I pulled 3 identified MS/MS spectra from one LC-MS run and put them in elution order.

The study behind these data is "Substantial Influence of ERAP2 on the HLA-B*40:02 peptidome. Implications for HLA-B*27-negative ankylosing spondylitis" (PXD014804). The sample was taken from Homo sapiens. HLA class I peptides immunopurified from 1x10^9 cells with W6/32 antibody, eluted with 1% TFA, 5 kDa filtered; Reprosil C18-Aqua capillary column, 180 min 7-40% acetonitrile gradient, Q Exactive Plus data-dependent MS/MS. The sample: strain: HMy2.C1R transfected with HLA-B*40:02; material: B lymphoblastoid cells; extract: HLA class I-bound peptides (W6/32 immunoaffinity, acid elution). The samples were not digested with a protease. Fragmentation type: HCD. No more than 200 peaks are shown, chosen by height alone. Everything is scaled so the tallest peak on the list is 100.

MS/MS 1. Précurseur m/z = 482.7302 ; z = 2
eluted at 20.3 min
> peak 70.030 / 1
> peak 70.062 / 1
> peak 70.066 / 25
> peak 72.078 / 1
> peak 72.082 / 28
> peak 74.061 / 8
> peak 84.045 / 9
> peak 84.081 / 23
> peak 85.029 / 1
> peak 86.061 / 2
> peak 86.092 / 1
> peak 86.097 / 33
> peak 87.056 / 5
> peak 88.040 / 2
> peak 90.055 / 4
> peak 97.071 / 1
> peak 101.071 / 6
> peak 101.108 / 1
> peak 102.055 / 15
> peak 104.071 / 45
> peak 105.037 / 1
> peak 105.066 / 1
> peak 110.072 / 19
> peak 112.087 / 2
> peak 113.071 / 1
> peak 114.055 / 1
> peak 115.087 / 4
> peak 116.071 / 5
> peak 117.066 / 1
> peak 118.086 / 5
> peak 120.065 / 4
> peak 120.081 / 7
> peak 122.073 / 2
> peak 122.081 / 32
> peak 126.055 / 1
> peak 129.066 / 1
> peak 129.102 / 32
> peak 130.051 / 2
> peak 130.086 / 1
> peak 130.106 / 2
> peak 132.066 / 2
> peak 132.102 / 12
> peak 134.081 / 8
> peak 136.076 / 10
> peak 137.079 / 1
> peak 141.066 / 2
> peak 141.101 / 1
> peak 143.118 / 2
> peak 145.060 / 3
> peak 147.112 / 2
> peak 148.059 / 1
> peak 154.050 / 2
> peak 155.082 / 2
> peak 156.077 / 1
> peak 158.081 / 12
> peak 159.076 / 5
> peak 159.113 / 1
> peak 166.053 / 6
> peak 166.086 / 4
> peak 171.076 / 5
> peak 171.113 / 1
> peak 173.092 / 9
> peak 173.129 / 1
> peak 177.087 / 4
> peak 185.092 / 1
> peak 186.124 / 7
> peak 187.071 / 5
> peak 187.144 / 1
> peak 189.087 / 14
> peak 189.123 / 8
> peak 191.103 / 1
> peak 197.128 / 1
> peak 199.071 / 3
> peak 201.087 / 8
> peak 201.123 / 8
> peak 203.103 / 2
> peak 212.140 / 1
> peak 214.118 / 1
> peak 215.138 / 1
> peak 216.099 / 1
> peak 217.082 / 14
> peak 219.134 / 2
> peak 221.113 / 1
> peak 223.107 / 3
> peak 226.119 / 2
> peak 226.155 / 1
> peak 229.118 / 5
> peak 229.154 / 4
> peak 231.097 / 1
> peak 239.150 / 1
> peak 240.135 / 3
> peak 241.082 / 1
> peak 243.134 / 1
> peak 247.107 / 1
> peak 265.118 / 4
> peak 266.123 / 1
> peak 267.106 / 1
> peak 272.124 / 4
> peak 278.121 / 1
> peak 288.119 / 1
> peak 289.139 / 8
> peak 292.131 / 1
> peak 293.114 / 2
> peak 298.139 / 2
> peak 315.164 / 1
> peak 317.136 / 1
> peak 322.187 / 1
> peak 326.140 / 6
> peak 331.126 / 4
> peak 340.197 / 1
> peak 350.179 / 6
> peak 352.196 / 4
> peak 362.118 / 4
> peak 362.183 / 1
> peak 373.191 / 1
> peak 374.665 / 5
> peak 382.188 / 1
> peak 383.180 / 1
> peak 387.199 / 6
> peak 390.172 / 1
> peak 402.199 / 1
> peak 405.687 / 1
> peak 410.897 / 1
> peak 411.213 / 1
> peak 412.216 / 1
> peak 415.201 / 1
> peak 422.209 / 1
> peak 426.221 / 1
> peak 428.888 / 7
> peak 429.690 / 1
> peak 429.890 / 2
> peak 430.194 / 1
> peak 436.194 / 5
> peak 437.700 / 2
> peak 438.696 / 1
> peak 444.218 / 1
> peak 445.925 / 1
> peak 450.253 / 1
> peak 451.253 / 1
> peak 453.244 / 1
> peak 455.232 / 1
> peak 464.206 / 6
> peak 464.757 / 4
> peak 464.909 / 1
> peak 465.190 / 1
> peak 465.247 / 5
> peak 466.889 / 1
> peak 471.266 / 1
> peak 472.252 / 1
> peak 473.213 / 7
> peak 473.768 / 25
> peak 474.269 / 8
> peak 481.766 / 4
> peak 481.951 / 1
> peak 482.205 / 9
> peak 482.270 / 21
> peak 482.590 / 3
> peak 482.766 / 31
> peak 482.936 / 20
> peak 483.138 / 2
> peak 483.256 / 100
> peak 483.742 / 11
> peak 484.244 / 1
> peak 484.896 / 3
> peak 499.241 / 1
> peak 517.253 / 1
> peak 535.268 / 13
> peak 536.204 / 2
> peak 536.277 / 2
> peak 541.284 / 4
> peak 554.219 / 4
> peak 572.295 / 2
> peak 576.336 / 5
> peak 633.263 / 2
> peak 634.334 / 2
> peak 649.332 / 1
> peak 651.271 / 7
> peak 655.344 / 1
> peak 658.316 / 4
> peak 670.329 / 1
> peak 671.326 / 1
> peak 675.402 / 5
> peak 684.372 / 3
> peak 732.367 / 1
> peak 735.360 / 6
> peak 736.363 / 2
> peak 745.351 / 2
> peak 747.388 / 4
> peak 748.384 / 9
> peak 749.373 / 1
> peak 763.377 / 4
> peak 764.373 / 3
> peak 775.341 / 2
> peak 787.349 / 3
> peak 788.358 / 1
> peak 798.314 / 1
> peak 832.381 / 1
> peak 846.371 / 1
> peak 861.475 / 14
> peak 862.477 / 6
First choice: SENVVNRM[Oxidation]
Estimated confidence: 0.90
Runners-up: none close
Mass error: +1.5 ppm
Bond coverage: 5 of 7
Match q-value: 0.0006
Source protein: MICOS complex subunit MIC25 (CHCHD6, Q9BRQ6)
Order not shown by the fragments: S1-E2, N6-R7
Fragment annotation: Imm-V 72.082 | Imm-E-H2O 84.045 | Imm-N 87.056 | Imm-E 102.055 | Imm-R-NH3 112.087 | y1 166.053 | a2 189.087 | b2-H2O 199.071 | b2 217.082 | b3 331.126 | a4 402.199 | b4 430.194 | y3 436.194 | y4-CH4SO 471.266 | y4-H2O 517.253 | y4 535.268 | y5 634.334 | y6 748.384

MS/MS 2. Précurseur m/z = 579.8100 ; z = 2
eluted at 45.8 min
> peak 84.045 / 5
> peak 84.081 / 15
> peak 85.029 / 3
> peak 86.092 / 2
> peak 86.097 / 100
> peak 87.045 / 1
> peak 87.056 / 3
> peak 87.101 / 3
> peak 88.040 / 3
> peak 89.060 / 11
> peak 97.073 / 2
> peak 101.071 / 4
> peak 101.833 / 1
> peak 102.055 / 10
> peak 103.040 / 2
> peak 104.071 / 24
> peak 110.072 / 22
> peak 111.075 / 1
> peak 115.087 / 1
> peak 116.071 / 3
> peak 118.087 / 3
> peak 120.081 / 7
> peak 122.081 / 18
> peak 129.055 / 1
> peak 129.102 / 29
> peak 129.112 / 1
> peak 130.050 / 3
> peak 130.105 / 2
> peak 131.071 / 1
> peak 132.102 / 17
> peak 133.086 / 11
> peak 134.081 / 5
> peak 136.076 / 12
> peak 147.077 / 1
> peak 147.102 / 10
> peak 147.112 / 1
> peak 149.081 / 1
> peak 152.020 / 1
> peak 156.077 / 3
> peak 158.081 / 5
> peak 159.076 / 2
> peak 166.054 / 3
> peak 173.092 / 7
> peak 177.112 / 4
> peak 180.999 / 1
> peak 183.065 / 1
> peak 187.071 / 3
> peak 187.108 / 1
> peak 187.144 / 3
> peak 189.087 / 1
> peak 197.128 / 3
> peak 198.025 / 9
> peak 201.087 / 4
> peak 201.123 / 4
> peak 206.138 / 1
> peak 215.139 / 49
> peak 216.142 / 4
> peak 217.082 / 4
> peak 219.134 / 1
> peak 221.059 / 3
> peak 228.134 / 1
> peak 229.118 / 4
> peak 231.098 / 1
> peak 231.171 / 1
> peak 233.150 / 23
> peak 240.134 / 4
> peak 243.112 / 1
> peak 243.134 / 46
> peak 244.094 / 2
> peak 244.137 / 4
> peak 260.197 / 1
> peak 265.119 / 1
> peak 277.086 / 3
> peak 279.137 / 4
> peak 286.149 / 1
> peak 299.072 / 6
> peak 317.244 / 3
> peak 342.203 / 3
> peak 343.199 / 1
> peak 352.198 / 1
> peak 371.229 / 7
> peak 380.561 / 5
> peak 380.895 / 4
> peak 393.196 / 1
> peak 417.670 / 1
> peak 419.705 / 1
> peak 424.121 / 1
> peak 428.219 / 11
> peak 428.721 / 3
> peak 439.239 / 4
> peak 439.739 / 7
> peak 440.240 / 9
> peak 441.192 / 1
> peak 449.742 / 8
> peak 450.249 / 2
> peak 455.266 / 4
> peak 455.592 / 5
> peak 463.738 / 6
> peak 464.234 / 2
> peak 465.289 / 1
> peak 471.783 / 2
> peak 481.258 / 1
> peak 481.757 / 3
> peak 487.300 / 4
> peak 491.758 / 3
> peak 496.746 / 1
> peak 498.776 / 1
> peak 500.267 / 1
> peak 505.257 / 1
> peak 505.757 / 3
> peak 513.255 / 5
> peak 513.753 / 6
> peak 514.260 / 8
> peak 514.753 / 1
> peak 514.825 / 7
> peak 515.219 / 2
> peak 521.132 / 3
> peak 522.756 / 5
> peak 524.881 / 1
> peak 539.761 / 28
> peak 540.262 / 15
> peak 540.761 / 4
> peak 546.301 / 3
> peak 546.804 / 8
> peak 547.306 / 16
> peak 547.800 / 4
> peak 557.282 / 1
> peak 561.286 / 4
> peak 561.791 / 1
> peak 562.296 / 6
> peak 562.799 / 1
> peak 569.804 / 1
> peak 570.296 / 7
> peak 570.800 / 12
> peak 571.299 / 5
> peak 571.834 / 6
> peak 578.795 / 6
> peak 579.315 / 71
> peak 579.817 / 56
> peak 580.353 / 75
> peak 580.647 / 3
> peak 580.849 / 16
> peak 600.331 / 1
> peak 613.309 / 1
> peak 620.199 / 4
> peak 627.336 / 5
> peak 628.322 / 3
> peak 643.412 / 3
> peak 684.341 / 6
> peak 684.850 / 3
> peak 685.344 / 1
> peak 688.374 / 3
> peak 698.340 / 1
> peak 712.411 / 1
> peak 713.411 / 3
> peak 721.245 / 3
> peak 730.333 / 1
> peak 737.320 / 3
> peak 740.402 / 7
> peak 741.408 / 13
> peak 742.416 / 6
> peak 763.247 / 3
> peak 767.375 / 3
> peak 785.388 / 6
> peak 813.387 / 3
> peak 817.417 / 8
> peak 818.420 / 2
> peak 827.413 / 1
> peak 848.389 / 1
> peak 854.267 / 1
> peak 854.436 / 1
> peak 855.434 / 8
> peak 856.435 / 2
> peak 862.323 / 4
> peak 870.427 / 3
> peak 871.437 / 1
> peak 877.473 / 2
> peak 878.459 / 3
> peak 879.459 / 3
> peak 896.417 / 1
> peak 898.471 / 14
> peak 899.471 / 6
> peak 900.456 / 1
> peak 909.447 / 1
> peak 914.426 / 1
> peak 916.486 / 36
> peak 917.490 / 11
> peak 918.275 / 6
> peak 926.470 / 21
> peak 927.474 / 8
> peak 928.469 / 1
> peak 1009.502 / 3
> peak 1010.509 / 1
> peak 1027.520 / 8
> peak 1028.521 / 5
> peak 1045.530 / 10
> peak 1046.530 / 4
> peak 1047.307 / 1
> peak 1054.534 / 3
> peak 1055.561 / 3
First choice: IEVERNNATL
Estimated confidence: 0.99
Runners-up: none close
Mass error: +1.2 ppm
Bond coverage: 7 of 9
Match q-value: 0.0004
Source protein: Girdin (CCDC88A, Q3V6T2)
Order not shown by the fragments: R5-N7
Fragment annotation: Imm-E-H2O 84.045 | Imm-L/I 86.097 | Imm-N 87.056 | Imm-L/I 13C 87.101 | Imm-E 102.055 | Imm-R 129.112 | y1 132.102 | int AT 173.092 | int EV-CO 201.123 | a2 215.139 | a2 13C 216.142 | int EV 229.118 | y2 233.150 | b2 243.134 | b2 13C 244.137 | int ER 286.149 | b3 342.203 | b7-NH3(2+) 419.705 | b7(2+) 428.219 | b7(2+) 13C 428.721 | y8-H2O(2+) 449.742 | b8(2+) 463.738 | b9-H2O(2+) 505.257 | b9(2+) 514.260 | p-H2O(2+) 570.800 | p-H2O(2+) 13C 571.299 | y6 688.374 | y7 817.417 | y7 13C 818.420 | b7 855.434 | b7 13C 856.435 | y8-H2O 898.471 | y8-H2O 13C 899.471 | b8-NH3 909.447 | y8 916.486 | y8 13C 917.490 | b8 926.470 | b8 13C 927.474 | b8 13C2 928.469 | b9-H2O 1009.502 | b9-H2O 13C 1010.509 | b9 1027.520 | b9 13C 1028.521 | y9 1045.530 | y9 13C 1046.530

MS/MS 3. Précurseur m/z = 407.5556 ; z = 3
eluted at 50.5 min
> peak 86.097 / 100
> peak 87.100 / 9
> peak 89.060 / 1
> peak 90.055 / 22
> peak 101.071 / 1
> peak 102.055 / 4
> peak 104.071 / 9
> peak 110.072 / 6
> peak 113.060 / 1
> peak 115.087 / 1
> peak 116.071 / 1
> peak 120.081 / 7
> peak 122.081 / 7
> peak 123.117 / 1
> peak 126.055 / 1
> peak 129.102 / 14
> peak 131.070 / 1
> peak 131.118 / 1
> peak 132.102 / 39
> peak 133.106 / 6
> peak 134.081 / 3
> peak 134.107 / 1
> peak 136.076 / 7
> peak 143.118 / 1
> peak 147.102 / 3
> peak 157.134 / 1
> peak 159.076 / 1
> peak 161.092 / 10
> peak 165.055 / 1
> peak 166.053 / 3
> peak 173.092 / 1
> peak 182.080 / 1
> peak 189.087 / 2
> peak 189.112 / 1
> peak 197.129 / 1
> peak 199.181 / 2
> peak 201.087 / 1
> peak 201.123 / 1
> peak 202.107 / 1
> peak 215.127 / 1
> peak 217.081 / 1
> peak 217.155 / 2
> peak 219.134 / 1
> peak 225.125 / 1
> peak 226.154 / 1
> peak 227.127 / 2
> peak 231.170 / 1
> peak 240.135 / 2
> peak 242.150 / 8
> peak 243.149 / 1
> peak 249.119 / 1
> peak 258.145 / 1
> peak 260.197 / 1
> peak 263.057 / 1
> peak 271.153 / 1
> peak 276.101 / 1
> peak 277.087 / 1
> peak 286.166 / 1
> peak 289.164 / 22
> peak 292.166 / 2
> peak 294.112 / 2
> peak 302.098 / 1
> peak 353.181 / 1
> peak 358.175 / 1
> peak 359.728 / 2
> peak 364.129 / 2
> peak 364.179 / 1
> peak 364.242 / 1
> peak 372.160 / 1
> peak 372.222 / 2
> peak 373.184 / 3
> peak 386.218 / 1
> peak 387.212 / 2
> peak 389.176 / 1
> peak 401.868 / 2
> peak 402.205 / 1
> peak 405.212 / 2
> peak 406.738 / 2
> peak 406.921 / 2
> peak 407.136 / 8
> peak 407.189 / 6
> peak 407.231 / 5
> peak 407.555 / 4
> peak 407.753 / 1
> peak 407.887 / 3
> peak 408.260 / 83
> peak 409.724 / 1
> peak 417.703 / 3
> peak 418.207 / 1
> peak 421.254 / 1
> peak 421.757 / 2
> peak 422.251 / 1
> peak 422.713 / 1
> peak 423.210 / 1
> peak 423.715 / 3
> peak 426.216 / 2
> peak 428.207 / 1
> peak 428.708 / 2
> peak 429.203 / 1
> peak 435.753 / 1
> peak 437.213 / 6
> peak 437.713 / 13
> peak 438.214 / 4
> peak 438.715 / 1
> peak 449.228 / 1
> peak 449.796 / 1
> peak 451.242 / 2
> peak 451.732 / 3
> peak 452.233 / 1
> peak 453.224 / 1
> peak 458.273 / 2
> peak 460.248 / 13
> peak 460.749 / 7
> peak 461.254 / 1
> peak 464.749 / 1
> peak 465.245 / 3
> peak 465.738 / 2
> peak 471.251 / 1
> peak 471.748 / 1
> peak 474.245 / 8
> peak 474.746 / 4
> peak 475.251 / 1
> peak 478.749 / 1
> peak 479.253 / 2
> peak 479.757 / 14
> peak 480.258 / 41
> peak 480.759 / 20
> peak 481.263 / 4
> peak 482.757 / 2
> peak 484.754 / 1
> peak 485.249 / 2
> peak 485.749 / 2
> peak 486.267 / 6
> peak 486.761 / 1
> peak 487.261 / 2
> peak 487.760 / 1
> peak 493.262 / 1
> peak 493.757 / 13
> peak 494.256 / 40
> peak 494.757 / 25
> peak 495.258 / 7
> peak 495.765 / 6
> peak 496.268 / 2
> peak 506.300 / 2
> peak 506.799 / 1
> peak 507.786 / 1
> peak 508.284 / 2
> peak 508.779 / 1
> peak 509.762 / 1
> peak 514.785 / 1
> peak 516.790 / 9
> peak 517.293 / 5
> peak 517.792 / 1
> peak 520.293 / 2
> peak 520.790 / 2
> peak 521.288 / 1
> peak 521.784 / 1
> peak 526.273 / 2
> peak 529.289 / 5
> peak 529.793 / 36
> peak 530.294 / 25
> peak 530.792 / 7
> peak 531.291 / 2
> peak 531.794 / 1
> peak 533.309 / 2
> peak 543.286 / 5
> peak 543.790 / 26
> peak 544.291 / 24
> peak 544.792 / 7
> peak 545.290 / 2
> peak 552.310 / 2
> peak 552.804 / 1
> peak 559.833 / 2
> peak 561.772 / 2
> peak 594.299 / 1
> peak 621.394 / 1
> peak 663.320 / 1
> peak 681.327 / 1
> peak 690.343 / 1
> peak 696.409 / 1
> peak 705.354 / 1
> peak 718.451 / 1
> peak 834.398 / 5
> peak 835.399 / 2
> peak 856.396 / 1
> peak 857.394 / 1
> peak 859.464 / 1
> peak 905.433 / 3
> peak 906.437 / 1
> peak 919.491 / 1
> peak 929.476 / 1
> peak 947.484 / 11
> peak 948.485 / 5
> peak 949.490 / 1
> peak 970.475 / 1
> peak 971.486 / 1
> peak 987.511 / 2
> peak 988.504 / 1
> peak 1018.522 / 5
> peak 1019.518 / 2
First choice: KEFKGDEILAA
Estimated confidence: 0.99
Runners-up: none close
Mass error: +0.1 ppm
Bond coverage: 8 of 10
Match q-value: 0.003
Source protein: RING-type E3 ubiquitin-protein ligase PPIL2 (PPIL2, Q13356)
Order not shown by the fragments: K1-E2, G5-D6
Fragment annotation: Imm-L/I 86.097 | Imm-L/I 13C 87.100 | y1 90.055 | Imm-E 102.055 | Imm-F 120.081 | y2 161.092 | b2-H2O 240.135 | b2 258.145 | int GDE 302.098 | b6(2+) 353.181 | b3 405.212 | p(3+) 407.555 | p(3+) 13C 407.887 | b7(2+) 417.703 | b7(2+) 13C 418.207 | b8-H2O(2+) 465.245 | b8-NH3(2+) 465.738 | b8(2+) 474.245 | b8(2+) 13C 474.746 | b8(2+) 13C2 475.251 | b4 533.309 | b6 705.354 | b7 834.398 | b7 13C 835.399 | a8 919.491 | b8-H2O 929.476 | b8 947.484 | b8 13C 948.485 | b8 13C2 949.490